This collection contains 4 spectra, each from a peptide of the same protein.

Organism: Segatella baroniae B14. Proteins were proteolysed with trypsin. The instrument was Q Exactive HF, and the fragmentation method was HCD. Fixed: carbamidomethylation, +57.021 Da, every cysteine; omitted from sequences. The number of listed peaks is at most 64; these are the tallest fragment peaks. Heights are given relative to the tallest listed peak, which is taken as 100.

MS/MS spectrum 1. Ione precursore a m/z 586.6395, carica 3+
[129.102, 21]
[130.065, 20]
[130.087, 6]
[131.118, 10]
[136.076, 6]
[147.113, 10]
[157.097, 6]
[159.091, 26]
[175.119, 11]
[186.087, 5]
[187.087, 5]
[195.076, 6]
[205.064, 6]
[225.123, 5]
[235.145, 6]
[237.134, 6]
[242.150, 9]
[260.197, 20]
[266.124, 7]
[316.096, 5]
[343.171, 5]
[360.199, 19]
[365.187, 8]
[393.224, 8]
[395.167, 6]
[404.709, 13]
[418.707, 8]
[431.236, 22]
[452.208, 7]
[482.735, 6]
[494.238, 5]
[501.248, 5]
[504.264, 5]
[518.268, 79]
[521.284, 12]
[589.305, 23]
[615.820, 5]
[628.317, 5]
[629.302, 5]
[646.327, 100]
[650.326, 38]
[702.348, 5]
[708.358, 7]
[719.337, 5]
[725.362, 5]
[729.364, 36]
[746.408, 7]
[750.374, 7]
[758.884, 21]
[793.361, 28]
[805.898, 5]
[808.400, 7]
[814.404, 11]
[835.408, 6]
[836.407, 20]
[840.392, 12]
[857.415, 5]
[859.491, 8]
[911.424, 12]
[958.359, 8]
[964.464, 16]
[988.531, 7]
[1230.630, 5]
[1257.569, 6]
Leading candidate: IQTGQNQELNKEDLK - very strong
Assignments: 147.113 [y1+], 260.197 [y2+], 504.264 [y4+], 746.408 [y6+], 859.491 [y7+], 988.531 [y8+], 1230.630 [y10+], 615.820 [y10++], 708.358 [y12++], 758.884 [y13++], 242.150 [b2+], 129.102 [y1-H2O+], 130.087 [y1-NH3+], 750.374 [y13-NH3++], 814.404 [y14-NH3++], 225.123 [b2-NH3+]
Probably mixed in: GVVHQEWQM[Oxidation]GASAGQR, 3+, precursor 586.28. Ions: 157.097 [b2+], 175.119 [y1+], 360.199 [y3+], 393.224 [b4+], 431.236 [y4+], 518.268 [y5+], 521.284 [b5+], 589.305 [y6+], 646.327 [y7+], 650.326 [b6+], 793.361 [y8+], 836.407 [b7+], 964.464 [b8+]

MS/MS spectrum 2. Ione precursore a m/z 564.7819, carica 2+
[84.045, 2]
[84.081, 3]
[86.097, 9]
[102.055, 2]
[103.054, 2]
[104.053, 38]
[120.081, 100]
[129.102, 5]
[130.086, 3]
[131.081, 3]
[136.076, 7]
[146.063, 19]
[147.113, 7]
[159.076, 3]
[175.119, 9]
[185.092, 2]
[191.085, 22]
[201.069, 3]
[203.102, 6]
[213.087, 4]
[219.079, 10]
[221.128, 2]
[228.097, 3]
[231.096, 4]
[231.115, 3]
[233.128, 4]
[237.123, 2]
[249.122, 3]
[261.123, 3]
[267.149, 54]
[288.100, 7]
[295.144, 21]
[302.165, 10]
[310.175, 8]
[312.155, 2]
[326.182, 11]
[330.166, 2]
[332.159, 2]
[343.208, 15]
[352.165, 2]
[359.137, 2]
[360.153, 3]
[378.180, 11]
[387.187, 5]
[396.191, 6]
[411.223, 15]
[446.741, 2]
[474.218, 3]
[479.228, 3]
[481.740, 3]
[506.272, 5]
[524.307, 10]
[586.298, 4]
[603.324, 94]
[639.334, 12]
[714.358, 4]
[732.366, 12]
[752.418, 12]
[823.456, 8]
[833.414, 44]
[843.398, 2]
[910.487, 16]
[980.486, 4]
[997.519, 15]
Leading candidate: MSSALDITYK - very strong
Assignments: 147.113 [y1+], 310.175 [y2+], 411.223 [y3+], 524.307 [y4+], 639.334 [y5+], 752.418 [y6+], 823.456 [y7+], 910.487 [y8+], 997.519 [y9+], 219.079 [b2+], 129.102 [y1-H2O+], 130.086 [y1-NH3+], 446.741 [y8-H2O++], 980.486 [y9-NH3+], 201.069 [b2-H2O+], 288.100 [b3-H2O+], 359.137 [b4-H2O+], 191.085 [a2+], 312.155 [DIT-H2O internal], 330.166 [DIT internal], 387.187 [SALD internal], 84.081 [imm. K-NH3], 86.097 [imm. L/I], 104.053 [imm. M], 136.076 [imm. Y]
Probably mixed in: FFTEPYPAR, 2+, precursor 564.28. Ions: 175.119 [y1+], 295.144 [b2+], 343.208 [y3+], 396.191 [b3+], 506.272 [y4+], 603.324 [y5+], 732.366 [y6+], 833.414 [y7+]

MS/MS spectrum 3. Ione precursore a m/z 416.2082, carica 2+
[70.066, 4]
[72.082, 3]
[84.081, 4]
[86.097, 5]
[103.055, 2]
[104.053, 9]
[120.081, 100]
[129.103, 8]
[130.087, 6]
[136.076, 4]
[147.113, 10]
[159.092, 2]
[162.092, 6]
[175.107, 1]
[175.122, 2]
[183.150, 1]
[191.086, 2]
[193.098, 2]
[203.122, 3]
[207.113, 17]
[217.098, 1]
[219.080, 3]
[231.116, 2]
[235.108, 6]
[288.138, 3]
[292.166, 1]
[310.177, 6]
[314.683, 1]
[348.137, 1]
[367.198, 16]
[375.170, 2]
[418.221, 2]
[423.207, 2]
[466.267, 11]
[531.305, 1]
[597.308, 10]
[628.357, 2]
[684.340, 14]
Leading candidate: FSMVGYK - very strong
Assignments: 147.113 [y1+], 310.177 [y2+], 367.198 [y3+], 466.267 [y4+], 597.308 [y5+], 684.340 [y6+], 235.108 [b2+], 129.103 [y1-H2O+], 130.087 [y1-NH3+], 292.166 [y2-H2O+], 217.098 [b2-H2O+], 348.137 [b3-H2O+], 207.113 [a2+], 191.086 [SM-CO internal], 203.122 [MV-CO internal], 219.080 [SM internal], 231.116 [MV internal], 288.138 [MVG internal], 375.170 [SMVG internal], 72.082 [imm. V], 84.081 [imm. K-NH3], 104.053 [imm. M], 120.081 [imm. F], 136.076 [imm. Y]

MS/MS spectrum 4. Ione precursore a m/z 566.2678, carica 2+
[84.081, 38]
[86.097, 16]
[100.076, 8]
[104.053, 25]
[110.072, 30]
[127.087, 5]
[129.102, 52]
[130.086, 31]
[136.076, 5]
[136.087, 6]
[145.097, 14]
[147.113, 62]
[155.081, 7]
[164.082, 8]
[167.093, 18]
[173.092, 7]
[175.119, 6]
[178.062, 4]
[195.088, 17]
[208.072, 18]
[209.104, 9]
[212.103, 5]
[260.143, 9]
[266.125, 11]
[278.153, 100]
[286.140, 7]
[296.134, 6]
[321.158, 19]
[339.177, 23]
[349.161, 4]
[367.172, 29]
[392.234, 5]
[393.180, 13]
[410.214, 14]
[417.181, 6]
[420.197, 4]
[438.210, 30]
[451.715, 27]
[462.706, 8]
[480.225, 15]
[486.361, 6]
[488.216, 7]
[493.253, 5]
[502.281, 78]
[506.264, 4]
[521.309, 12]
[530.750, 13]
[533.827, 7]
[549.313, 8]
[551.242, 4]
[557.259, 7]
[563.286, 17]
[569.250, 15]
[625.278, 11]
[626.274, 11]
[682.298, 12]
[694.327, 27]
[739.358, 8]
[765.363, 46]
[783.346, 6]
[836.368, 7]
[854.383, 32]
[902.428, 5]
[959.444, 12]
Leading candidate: ATGHAMGLDMK - very strong
Assignments: 147.113 [y1+], 278.153 [y2+], 393.180 [y3+], 506.264 [y4+], 563.286 [y5+], 694.327 [y6+], 765.363 [y7+], 902.428 [y8+], 451.715 [y8++], 959.444 [y9+], 480.225 [y9++], 530.750 [y10++], 173.092 [b2+], 367.172 [b4+], 438.210 [b5+], 569.250 [b6+], 626.274 [b7+], 739.358 [b8+], 854.383 [b9+], 129.102 [y1-H2O+], 130.086 [y1-NH3+], 260.143 [y2-H2O+], 155.081 [b2-H2O+], 212.103 [b3-H2O+], 349.161 [b4-H2O+], 420.197 [b5-H2O+], 551.242 [b6-H2O+], 836.368 [b9-H2O+], 145.097 [a2+], 339.177 [a4+], 410.214 [a5+], 557.259 [parent-H2O++], 167.093 [GH-CO internal], 195.088 [GH internal], 209.104 [HA internal], 266.125 [GHA internal], 286.140 [GLD internal], 296.134 [TGH internal], 417.181 [MGLD internal], 84.081 [imm. K-NH3], 86.097 [imm. L/I], 104.053 [imm. M], 110.072 [imm. H]

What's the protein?
TonB-dependent receptor domain protein (PBR_1931, D8DWA3).

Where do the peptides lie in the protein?
FSMVGYK (73-79), IQTGQNQELNKEDLK (114-128), MSSALDITYK (217-226), ATGHAMGLDMK (629-639).

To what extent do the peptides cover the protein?
The covered part amounts to 43 of 797 residues (5%).